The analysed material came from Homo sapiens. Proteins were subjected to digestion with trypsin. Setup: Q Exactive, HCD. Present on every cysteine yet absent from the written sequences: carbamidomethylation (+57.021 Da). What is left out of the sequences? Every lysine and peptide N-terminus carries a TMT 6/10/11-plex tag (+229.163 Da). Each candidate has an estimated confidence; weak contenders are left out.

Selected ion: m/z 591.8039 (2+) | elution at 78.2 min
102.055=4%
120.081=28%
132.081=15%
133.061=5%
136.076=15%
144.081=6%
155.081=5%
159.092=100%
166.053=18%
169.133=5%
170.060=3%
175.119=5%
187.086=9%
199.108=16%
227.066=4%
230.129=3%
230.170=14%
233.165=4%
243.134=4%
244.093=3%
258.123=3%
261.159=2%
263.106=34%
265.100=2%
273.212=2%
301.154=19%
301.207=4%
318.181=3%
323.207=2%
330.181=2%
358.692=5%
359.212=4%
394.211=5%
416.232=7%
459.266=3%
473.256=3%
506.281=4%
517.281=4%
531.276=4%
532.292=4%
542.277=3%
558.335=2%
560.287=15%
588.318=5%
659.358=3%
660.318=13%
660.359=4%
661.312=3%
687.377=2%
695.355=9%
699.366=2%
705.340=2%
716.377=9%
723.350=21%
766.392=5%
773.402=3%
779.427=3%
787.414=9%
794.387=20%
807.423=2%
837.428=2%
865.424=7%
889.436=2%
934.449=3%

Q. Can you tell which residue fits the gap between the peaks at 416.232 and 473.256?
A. The separation is 57.024, consistent with glycine (G) at residue mass 57.021.

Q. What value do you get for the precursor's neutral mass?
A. It comes to 1181.593 Da, via (m/z − 1.00728) × 2.

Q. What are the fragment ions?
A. {"318.181": "y2", "301.207": "b1", "416.232": "b2", "473.256": "b3", "560.287": "b4", "723.350": "b5", "794.387": "b6", "865.424": "b7", "542.277": "b4-H2O", "705.340": "b5-H2O", "273.212": "a1", "532.292": "a4", "695.355": "a5", "766.392": "a6", "837.428": "a7", "136.076": "Y immonium", "159.092": "W immonium", "230.170": "intact tag"}

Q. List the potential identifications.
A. ADGSYAAWL - 0.99

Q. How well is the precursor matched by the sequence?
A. The deviation from the calculated m/z of 591.8033 is +1.1 ppm.

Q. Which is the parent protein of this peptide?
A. Complement C4-A (C4A, P0C0L4), residues 1062 to 1070; the same sequence is also encoded elsewhere (other genes: 1).

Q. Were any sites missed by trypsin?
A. None were missed.